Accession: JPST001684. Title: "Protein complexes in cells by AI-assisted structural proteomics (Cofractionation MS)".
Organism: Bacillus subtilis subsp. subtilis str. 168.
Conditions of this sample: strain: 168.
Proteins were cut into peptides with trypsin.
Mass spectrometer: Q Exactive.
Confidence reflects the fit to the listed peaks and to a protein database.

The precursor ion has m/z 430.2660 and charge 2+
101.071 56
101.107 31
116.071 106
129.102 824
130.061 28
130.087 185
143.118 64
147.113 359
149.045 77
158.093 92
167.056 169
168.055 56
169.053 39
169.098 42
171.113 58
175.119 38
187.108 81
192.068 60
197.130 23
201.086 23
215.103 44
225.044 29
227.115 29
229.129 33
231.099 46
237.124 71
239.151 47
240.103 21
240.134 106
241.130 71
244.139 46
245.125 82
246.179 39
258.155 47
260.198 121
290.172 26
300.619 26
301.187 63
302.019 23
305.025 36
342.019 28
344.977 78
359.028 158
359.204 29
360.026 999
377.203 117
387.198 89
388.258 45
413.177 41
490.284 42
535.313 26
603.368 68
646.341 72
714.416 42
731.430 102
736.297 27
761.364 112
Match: KQLLSE(+14.02)K [highly likely]
Error: -0.0 ppm; Bonds covered: 6 of 6; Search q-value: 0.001; Measured neutral mass: 858.517 Da
Marked peaks: y1 at 147.113, y2 at 290.172, y3 at 377.203, y4 at 490.284, y5 at 603.368, y6 at 731.430, y1-18 at 129.102, y1-17 at 130.087, b2-18 at 239.151, b2-17 at 240.134, a1 at 101.107, imm(Q) at 101.071